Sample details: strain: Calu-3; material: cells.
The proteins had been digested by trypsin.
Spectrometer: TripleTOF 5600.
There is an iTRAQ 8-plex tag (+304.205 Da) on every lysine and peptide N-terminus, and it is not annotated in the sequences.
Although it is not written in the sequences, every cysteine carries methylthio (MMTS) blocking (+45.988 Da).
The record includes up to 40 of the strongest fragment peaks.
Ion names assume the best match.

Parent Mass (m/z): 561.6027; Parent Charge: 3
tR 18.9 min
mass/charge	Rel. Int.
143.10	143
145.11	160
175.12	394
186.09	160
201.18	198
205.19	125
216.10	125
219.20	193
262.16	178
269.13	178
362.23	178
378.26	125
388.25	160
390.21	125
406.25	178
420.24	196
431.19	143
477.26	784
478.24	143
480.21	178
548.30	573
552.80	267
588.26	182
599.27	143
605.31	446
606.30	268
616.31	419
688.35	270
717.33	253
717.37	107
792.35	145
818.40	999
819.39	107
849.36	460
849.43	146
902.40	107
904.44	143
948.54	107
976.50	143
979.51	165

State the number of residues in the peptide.
Number of residues: 14.

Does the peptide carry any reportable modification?
No modifications to list.

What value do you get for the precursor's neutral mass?
Taking the proton mass 1.00728 off the m/z and then multiplying by 3 gives 1681.786 Da.

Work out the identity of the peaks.
175.12 y_1 +R, 262.16 y_2 +S, 390.21 y_3 +Q, 792.35 y_7, 849.36 y_8 +G, 420.24 b_1 +D, 477.26 b_2 +G, 548.30 b_3 +A, 605.31 b_4 +G, 717.33 y_6-H2O, 480.21 y_9-H2O^2+, 688.35 b_5-H2O

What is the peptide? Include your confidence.
DGAGTQGGEESQSR, 99%

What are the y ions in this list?
y1, y2, y3, y7 and y8.